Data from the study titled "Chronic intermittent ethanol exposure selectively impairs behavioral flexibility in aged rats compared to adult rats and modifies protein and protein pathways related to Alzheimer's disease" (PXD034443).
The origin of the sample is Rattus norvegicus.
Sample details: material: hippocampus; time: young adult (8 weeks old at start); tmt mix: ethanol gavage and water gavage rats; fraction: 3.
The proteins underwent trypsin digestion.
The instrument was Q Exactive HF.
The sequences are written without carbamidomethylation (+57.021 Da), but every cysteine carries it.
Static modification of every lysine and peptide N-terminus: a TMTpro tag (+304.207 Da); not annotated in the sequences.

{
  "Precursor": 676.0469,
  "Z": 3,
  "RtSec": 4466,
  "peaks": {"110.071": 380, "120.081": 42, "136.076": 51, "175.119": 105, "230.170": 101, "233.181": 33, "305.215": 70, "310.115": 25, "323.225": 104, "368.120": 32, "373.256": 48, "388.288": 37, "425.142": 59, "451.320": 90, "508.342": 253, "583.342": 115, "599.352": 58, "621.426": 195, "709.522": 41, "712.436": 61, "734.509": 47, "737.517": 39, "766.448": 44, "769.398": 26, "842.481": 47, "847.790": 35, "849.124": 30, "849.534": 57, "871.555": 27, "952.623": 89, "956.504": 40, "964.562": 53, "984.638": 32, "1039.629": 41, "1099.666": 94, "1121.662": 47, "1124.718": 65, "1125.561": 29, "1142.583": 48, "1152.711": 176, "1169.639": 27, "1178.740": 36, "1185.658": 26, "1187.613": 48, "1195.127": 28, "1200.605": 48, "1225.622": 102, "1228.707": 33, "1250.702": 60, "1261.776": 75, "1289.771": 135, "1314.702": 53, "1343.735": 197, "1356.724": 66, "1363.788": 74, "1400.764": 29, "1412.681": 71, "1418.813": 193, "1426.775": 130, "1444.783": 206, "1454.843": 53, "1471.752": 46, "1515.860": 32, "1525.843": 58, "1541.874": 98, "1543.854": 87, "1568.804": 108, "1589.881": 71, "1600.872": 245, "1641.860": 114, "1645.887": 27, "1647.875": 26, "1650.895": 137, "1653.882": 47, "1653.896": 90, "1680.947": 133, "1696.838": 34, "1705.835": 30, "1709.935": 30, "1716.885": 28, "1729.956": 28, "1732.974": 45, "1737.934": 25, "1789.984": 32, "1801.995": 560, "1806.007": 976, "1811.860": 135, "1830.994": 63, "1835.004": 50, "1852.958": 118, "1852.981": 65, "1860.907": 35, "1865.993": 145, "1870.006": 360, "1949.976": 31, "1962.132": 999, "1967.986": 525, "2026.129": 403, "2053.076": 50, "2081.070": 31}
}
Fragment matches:
* 175.119 = y1 +R
* 373.256 = y3 +VV
* 599.352 = y5 +PE
* 712.436 = y6 +L
* 956.504 = y8 +DE
* 1142.583 = y9 +W
* 737.517 = b1 +K
* 1185.658 = b4 +M[Oxidation]WD
* 1314.702 = b5 +E
* 1653.882 = b8 +LPE
* 1125.561 = y9-NH3
* 1225.622 = y10-CH4SO
* 1121.662 = b4-CH4SO
* 1250.702 = b5-CH4SO
* 1363.788 = b6-CH4SO
* 1589.881 = b8-CH4SO
* 1835.004 = b10-NH3
* 709.522 = a1
* 2026.129 = prec
* 305.215 = cleaved tag
Possible identities:
- KM[Oxidation]WDELPEVVR (confidence 0.90)
Molecular formula: C79[13C]14H150N18[15N]4O25S; Mass error: -1.3 ppm; Intensity explained: 14%; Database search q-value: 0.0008; From protein: D-beta-hydroxybutyrate dehydrogenase, mitochondrial (Bdh1, P29147); Position in protein: 259-269; Protein's organism: Rattus norvegicus; Measured neutral mass: 2025.119 Da; Order taken from the database: P7-E8